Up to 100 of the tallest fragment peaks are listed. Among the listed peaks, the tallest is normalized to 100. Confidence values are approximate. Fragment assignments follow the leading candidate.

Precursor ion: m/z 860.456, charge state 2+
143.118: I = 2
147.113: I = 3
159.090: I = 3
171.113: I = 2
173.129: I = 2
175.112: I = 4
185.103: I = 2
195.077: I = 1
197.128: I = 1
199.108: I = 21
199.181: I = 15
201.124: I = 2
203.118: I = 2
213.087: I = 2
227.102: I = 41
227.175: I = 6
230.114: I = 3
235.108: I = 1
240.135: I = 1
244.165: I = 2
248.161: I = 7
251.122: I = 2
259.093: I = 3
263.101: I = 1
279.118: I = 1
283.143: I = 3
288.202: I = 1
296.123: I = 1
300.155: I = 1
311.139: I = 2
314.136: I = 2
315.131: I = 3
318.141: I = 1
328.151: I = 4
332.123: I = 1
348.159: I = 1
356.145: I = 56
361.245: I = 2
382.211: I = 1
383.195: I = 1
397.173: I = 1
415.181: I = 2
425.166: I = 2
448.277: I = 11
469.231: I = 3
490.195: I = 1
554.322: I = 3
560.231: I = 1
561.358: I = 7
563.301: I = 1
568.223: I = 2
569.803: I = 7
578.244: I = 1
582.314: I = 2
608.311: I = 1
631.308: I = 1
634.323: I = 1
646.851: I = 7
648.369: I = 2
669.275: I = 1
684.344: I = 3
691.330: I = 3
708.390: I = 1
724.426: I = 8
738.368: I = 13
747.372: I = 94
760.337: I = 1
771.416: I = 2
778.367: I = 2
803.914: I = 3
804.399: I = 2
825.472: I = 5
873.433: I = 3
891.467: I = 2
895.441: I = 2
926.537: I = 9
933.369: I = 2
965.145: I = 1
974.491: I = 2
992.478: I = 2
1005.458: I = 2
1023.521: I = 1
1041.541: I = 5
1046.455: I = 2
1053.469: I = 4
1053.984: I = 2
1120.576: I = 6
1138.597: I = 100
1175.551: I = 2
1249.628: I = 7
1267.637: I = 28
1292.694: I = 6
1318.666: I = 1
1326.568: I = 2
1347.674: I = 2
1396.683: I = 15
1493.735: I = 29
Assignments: 147.113 -> y(1) | 248.161 -> y(2) | 361.245 -> y(3) | 448.277 -> y(4) | 561.358 -> y(5) | 724.426 -> y(6) | 825.472 -> y(7) | 1041.541 -> y(9) | 1138.597 -> y(10) | 569.803 -> y(10)^2+ | 1267.637 -> y(11) | 634.323 -> y(11)^2+ | 1396.683 -> y(12) | 1493.735 -> y(13) | 747.372 -> y(13)^2+ | 803.914 -> y(14)^2+ | 227.175 -> b(2) | 582.314 -> b(5) | 895.441 -> b(8) | 1249.628 -> y(11)-18 | 738.368 -> y(13)-18^2+ | 199.181 -> a(2) | 554.322 -> a(5) | 173.129 -> internal LS-28 | 199.108 -> internal PE-28 | 201.124 -> internal LS | 213.087 -> internal PD | 227.102 -> internal PE | 259.093 -> internal EE | 296.123 -> internal PDT-18 | 314.136 -> internal PDT | 356.145 -> internal PEE | 415.181 -> internal PDTT | 469.231 -> internal LPEE | 568.223 -> internal PEEPD | 578.244 -> internal PDTTY | 669.275 -> internal PEEPDT | 691.330 -> internal PDTTYL
Ranking:
1. LLPEEPDTTYLSLTK (high)
Mods: none
Molecular formula: C78H126N16O27
Intensity explained: 80%
Cleavages seen: 13 of 14
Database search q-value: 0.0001

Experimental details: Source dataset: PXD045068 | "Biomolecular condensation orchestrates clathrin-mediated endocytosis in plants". The sample comes from Arabidopsis thaliana. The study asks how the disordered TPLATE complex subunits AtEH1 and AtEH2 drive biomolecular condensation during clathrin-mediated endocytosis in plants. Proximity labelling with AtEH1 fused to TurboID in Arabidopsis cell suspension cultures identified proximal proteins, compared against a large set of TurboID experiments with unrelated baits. Recorded for this sample: strain: PSB-D; material: cell suspension culture. Protein cleavage by trypsin. The peptides were measured on Q Exactive.